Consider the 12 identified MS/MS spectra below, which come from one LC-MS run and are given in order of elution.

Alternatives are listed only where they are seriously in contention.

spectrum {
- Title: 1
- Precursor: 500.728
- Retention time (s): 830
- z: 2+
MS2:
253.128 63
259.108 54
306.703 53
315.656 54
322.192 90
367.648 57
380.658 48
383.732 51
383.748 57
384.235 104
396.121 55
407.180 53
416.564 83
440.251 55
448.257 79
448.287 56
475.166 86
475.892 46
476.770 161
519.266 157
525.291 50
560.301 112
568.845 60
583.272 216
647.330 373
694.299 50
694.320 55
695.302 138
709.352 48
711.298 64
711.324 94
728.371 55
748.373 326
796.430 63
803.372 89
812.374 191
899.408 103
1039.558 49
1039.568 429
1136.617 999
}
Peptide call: TSTQNM(ox)FR, highly likely
From protein: Cytochrome b-c1 complex subunit 8 (qcr8, P50523) | Residues: 44-51
Peak assignments:
- 322.192: y2
- 519.266: y4-CH4SO
- 583.272: y4
- 647.330: y5-CH4SO
- 694.299: y5-NH3
- 711.324: y5
- 748.373: y6-CH4SO
- 812.374: y6
- 899.408: y7

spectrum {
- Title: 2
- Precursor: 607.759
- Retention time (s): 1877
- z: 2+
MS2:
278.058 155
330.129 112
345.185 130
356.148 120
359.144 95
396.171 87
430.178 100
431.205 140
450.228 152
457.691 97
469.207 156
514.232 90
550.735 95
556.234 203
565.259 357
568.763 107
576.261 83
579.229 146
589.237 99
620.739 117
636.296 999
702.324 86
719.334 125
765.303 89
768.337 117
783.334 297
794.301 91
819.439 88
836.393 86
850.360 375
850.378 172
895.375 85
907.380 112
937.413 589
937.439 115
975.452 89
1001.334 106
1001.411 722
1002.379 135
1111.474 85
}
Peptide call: NVSMM(ox)ADSTSR, highly likely or NVSM(ox)MADSTSR, less likely
Positional isomers that this scan does not fully resolve.
From protein: V-type proton ATPase catalytic subunit A (vma1, P31406) | Residues: 351-361
Peak assignments, taking the likeliest candidate:
- 345.185: y3-H2O
- 450.228: y4
- 457.691: y8 2+
- 550.735: y10 2+
- 565.259: y5
- 579.229: b5
- 636.296: y6
- 719.334: y7-CH4SO
- 765.303: b7
- 783.334: y7
- 850.378: y8-CH4SO
- 937.413: y9-CH4SO
- 1001.411: y9

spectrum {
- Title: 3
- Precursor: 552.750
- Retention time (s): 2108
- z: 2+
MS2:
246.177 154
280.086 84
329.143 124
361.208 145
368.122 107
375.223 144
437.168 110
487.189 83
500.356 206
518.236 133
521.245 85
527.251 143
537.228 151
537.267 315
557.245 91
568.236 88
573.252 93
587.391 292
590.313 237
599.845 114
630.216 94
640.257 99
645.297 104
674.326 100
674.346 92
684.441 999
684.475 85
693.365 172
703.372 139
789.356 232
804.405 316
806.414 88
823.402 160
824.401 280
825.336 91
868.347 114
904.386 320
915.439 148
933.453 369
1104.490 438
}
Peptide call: SLDDHFNEK, highly likely
From protein: V-type proton ATPase subunit d (vma6, O13753) | Residues: 281-289
Peak assignments:
- 537.267: y4
- 568.236: b5
- 674.326: y5
- 789.356: y6
- 904.386: y7
- 1104.490: parent

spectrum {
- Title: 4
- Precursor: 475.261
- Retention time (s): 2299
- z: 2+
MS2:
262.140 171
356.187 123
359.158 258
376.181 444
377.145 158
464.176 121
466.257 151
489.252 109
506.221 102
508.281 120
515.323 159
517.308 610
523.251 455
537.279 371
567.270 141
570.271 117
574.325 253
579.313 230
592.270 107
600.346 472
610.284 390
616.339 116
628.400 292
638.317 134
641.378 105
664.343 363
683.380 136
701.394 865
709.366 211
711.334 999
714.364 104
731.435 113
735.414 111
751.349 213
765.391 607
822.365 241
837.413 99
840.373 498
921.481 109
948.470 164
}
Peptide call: ALTM(ox)QLTR, highly likely
From protein: Uncharacterized N-acetyltransferase C56E4.07 (SPAC56E4.07, O14195) | Residues: 51-58
Peak assignments:
- 466.257: parent-H2O 2+
- 517.308: y4
- 600.346: y5-CH4SO
- 664.343: y5
- 701.394: y6-CH4SO
- 765.391: y6

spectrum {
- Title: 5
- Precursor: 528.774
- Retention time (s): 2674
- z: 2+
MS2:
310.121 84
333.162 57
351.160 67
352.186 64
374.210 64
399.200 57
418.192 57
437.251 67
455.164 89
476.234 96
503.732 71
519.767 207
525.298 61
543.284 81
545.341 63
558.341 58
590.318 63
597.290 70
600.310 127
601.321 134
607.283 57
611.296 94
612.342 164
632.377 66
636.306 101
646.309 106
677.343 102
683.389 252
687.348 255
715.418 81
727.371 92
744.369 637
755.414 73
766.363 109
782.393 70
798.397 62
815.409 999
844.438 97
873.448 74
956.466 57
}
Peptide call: QIAGSYVYR, almost certain
From protein: Probable secretory pathway GDP dissociation inhibitor 1 (gdi1, Q10305) | Residues: 103-111
Peak assignments:
- 399.200: y7-H2O 2+
- 437.251: y3
- 519.767: parent-H2O 2+
- 600.310: y4
- 687.348: y5
- 744.369: y6
- 815.409: y7

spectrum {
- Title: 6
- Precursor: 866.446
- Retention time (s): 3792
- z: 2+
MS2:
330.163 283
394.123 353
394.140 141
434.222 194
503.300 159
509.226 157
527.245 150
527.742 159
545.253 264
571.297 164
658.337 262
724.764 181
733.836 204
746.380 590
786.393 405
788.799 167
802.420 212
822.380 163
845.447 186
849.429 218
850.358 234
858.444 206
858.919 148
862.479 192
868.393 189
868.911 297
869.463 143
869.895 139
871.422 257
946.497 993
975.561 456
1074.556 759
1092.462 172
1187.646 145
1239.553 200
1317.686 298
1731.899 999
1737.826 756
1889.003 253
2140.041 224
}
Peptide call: TLDSQLQTVNENITR, almost certain
From protein: Structural maintenance of chromosomes protein 2 (cut14, P41003) | Residues: 299-313
Peak assignments:
- 330.163: b3
- 503.300: y4
- 527.245: b5-H2O
- 545.253: b5
- 658.337: b6
- 746.380: y6
- 786.393: b7
- 845.447: y7
- 946.497: y8
- 1074.556: y9
- 1187.646: y10

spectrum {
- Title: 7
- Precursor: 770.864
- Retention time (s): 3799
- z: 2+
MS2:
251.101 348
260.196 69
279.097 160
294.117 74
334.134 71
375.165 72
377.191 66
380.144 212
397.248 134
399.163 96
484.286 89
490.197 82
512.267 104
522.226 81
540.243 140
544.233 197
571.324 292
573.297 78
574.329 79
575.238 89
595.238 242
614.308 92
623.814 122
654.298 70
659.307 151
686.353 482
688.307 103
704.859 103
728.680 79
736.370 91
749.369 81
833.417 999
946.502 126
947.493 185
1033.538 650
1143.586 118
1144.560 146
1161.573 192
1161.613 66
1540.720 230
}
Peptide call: DYTQSLFDSSHIK, almost certain
From protein: Probable NADH-ubiquinone oxidoreductase C3A11.07, mitochondrial (SPAC3A11.07, O14121) | Residues: 313-325
Peak assignments:
- 251.101: a2
- 260.196: y2
- 279.097: b2
- 380.144: b3
- 397.248: y3
- 484.286: y4
- 490.197: b4-H2O
- 571.324: y5
- 595.238: b5
- 686.353: y6
- 833.417: y7
- 946.502: y8
- 1033.538: y9
- 1143.586: y10-H2O
- 1144.560: y10-NH3
- 1161.573: y10
- 1540.720: parent

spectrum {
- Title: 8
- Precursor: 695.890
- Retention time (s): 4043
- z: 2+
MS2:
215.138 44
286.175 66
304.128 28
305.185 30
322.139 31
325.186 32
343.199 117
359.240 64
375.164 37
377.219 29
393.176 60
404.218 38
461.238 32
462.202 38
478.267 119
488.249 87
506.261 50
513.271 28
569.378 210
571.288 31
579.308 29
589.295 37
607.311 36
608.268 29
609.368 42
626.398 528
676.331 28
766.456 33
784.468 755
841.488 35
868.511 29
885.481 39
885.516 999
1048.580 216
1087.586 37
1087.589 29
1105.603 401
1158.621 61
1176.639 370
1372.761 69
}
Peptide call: TLAGYTSAGPIALR, almost certain
From protein: Metaxin-1 (mtx1, Q9HE00) | Residues: 258-271
Peak assignments:
- 215.138: b2
- 286.175: b3
- 304.128: int(GYT-H2O)
- 322.139: int(GYT)
- 325.186: b4-H2O
- 343.199: b4
- 359.240: y3
- 393.176: int(AGYT)
- 478.267: a5
- 488.249: b5-H2O
- 506.261: b5
- 569.378: y5
- 589.295: b6-H2O
- 607.311: b6
- 609.368: y6-NH3
- 626.398: y6
- 676.331: b7-H2O
- 766.456: y8-H2O
- 784.468: y8
- 885.516: y9
- 1048.580: y10
- 1087.589: y11-H2O
- 1105.603: y11
- 1158.621: y12-H2O
- 1176.639: y12

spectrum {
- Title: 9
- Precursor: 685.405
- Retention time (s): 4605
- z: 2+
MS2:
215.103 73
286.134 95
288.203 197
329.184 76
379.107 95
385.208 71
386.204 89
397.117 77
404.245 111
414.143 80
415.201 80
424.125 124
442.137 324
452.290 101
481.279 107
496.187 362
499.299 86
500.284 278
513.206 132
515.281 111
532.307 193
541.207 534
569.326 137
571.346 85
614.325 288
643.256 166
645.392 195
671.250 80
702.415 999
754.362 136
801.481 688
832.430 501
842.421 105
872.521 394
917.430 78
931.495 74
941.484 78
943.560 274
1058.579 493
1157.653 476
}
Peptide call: LVVDAAVGLQSLGK, almost certain
From protein: Alpha-1,3/1,6-mannosyltransferase alg2 (alg2, Q96WW6) | Residues: 34-47
Peak assignments:
- 215.103: int(VD)
- 329.184: int(LQS)
- 385.208: int(VVDA)
- 386.204: int(GLQS)
- 404.245: y4
- 515.281: y5-NH3
- 532.307: y5
- 569.326: b6
- 645.392: y6
- 702.415: y7
- 801.481: y8
- 872.521: y9
- 943.560: y10
- 1058.579: y11
- 1157.653: y12

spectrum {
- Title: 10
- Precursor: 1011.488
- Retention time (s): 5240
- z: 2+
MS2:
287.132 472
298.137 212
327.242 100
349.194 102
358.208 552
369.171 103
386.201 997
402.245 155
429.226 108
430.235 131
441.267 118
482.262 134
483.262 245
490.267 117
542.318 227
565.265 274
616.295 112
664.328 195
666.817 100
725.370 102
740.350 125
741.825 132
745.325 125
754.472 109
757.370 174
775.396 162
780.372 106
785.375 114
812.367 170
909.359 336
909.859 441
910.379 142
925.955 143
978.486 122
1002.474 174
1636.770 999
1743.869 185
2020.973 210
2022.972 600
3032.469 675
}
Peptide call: TANVPIEFEEIDVTGMEK, highly likely
From protein: Isocitrate dehydrogenase [NAD] subunit 1, mitochondrial (idh1, O13696) | Residues: 45-62
Peak assignments:
- 287.132: b3
- 358.208: a4
- 369.171: b4-NH3
- 386.201: b4
- 483.262: b5
- 565.265: y5
- 616.295: int(PIEFE)
- 664.328: y6
- 725.370: b7
- 1002.474: parent-H2O 2+
- 1636.770: y14

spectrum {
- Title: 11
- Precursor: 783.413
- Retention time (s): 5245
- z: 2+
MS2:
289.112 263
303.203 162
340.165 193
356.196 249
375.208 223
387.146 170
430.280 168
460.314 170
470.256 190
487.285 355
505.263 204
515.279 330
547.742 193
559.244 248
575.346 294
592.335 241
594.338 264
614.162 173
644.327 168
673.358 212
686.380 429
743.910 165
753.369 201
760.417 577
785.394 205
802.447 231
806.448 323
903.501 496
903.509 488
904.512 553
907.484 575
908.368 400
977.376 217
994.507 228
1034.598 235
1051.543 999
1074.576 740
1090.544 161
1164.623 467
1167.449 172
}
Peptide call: SSGGLLGSFGQVLTDK, almost certain
From protein: SRP-independent targeting protein 3 homolog (pho88, O42940) | Residues: 165-180
Peak assignments:
- 289.112: b4
- 487.285: a6
- 515.279: b6
- 575.346: y5
- 686.380: y6-NH3
- 760.417: y7
- 907.484: y8
- 994.507: y9
- 1051.543: y10
- 1090.544: b12
- 1164.623: y11

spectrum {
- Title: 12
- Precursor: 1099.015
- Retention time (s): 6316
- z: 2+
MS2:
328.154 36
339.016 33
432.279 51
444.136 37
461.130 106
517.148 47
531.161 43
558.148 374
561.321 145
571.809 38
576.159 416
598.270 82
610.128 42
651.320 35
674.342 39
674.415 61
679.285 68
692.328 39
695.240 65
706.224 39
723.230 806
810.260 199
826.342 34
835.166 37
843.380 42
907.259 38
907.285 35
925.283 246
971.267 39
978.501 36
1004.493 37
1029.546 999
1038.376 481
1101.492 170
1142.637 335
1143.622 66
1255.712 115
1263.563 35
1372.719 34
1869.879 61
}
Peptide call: C(cam)SETDFSDILPEEIEATLK, highly likely
From protein: Nucleolar protein 58 (nop58, Q9P7S7) | Residues: 218-236
Peak assignments:
- 432.279: y4
- 561.321: y5
- 571.809: y10 2+
- 598.270: int(PEEIE)
- 674.415: y6
- 1029.546: y9
- 1142.637: y10
- 1255.712: y11

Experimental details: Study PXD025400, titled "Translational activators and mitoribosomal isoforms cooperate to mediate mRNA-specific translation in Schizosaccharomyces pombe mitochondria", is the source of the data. Organism: Schizosaccharomyces pombe 927. The proteins were cleaved with trypsin. Measurements were performed with timsTOF Pro as the instrument.